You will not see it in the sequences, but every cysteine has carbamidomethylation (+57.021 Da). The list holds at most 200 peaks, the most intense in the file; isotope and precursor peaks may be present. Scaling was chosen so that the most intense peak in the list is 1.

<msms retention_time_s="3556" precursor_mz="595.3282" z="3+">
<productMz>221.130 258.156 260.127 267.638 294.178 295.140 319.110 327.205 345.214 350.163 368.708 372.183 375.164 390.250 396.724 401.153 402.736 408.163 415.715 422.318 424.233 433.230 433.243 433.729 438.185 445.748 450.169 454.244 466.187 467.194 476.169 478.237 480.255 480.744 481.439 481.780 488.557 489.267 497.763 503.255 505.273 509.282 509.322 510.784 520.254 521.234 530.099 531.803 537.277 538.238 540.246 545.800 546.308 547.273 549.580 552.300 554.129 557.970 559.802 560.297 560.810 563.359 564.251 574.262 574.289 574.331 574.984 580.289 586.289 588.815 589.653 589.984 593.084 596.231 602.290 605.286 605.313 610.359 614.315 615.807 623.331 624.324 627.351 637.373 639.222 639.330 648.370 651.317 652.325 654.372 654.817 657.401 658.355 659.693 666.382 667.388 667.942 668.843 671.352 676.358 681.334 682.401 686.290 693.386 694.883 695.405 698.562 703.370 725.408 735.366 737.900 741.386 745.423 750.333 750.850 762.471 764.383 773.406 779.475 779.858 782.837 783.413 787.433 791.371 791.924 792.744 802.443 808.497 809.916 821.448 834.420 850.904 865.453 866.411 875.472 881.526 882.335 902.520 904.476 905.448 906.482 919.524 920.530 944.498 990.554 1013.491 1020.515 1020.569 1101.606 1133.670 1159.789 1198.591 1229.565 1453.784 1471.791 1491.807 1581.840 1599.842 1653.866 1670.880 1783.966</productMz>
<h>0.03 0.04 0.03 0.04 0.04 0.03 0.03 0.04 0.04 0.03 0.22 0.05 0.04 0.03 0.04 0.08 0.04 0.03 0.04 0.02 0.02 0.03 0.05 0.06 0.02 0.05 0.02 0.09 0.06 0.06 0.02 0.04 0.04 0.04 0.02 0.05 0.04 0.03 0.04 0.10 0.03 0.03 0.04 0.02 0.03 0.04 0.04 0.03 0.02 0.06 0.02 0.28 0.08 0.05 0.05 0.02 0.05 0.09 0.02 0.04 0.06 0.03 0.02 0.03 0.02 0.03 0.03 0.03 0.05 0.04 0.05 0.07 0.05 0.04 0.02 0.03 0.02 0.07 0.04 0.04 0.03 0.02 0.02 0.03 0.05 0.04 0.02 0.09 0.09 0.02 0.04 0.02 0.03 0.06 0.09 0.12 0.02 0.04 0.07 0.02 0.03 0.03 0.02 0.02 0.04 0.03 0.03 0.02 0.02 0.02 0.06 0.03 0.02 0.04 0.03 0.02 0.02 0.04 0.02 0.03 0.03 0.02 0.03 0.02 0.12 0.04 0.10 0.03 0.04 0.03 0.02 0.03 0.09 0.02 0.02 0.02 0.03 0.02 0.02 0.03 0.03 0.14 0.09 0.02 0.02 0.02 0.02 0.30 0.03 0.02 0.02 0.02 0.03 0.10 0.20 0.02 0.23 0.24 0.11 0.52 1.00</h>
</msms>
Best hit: IAQSHNITGT(-h2o)IGTTIFK (85%)
Mass error: -0.0 ppm | Cleavages seen: 10 of 16 | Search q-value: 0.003 | Species: Flavobacterium johnsoniae | Precursor neutral mass: 1782.963 Da
Fragment annotation: 294.178 [y2]; 433.230 [b8²⁺]; 503.255 [b10²⁺]; 509.282 [a5]; 510.784 [y10²⁺]; 520.254 [b5-NH3]; 537.277 [b5]; 559.802 [b11²⁺]; 589.653 [precursor-NH3³⁺]; 589.984 [precursor-NH3³⁺ iso1]; 648.370 [y6-H2O]; 651.317 [b6]; 666.382 [y6]; 779.475 [y7]; 791.924 [y15-NH3²⁺]; 865.453 [b8]; 904.476 [b9-H2O]; 905.448 [b9-NH3]; 919.524 [y9]; 920.530 [y9 iso1]; 1020.569 [y10]; 1133.670 [y11]; 1453.784 [y14-H2O]; 1471.791 [y14]; 1581.840 [y15-H2O]; 1599.842 [y15]; 1653.866 [y16-NH3]; 1670.880 [y16]; 1783.966 [precursor]

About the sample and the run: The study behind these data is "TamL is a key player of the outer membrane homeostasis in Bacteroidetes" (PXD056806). The origin of the sample is Flavobacterium johnsoniae. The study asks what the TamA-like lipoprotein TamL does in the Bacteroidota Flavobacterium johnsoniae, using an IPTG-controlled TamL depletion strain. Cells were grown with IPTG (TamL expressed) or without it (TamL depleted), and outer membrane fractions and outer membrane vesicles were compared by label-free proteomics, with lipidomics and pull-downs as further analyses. Recorded for this sample: medium: CYE medium. Protease: trypsin. For these measurements the instrument was timsTOF Pro.